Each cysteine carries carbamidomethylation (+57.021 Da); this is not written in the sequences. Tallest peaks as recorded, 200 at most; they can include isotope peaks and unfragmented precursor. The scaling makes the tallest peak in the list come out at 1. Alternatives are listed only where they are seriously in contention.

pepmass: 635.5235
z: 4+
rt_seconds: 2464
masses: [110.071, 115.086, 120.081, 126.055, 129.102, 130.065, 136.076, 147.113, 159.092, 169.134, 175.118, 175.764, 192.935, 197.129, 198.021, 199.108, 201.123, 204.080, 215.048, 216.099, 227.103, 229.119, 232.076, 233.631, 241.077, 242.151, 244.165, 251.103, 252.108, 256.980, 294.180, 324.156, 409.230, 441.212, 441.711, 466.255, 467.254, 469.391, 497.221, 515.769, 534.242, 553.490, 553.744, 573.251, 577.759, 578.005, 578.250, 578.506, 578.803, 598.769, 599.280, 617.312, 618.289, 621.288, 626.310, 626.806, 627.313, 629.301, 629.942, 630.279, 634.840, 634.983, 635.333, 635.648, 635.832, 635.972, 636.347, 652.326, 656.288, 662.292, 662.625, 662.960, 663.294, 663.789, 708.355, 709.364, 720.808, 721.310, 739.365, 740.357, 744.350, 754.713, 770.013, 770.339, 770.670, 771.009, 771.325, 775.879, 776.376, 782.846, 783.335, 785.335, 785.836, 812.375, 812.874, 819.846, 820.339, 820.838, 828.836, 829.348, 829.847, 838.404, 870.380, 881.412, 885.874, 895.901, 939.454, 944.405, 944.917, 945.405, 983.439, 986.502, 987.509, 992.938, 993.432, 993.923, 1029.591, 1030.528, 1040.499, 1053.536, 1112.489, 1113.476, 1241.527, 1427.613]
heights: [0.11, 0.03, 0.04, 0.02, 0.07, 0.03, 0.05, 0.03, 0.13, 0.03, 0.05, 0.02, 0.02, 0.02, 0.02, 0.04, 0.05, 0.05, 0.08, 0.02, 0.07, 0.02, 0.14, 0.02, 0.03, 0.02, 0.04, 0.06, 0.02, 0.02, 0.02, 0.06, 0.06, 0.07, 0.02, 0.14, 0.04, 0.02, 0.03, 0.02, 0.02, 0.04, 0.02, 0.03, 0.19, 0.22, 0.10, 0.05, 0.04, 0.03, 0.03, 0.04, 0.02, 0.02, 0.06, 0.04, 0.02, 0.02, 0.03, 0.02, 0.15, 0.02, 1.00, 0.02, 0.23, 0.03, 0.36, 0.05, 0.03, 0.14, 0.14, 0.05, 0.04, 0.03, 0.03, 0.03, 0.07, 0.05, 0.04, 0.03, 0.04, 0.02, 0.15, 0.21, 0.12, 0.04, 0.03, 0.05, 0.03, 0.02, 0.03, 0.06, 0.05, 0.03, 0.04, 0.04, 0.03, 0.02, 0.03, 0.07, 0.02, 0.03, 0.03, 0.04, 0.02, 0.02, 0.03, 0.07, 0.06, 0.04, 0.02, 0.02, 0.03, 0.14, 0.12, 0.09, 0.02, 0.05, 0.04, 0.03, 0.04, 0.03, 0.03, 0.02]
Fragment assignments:
| m/z | ion |
|---|---|
| 110.071 | immonium H |
| 159.092 | immonium W |
| 175.118 | y1 |
| 204.080 | a2 |
| 232.076 | b2 |
| 233.631 | y4(2+) |
| 324.156 | PPE internal |
| 409.230 | y3 |
| 466.255 | y4 |
| 467.254 | y4 iso1 |
| 577.759 | y19(4+) |
| 578.005 | y19(4+) iso1 |
| 629.942 | y15(3+) |
| 630.279 | y15(3+) iso1 |
| 652.326 | y5 |
| 662.292 | y16(3+) |
| 662.625 | y16(3+) iso1 |
| 662.960 | y16(3+) iso2 |
| 663.294 | y16(3+) iso3 |
| 739.365 | y6 |
| 744.350 | PPPEHW internal |
| 770.013 | y19(3+) |
| 782.846 | y12(2+) |
| 895.901 | y14(2+) |
| 944.405 | y15(2+) |
| 983.439 | y8 |
| 992.938 | y16(2+) |
| 993.432 | y16(2+) iso1 |
| 1112.489 | b10 |
| 1241.527 | y10 |
| 1427.613 | b12 |
Proposed peptide: ACPPEPPPEHWEEDESWGPHR (99%)
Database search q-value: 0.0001
From protein: Beta-1,4-galactosyltransferase 7 (B4galt7, Q8R087)
Protein positions: 74-94
Precursor neutral mass: 2538.065 Da
Residues the ladder does not order: A1-C2, P3-E5, P8-E9, D14-E15, P19-H20

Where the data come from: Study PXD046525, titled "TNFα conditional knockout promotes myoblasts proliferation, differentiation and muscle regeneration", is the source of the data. In terms of species, the sample is from Mus musculus. The sample: material: primary myoblasts; genotype: floxed control (Tnf flox); time: 2 days differentiation; extract: cytoplasmic protein fraction. The protein sample was treated with trypsin for digestion. The instrument was Orbitrap Exploris 480, and the fragmentation method was HCD.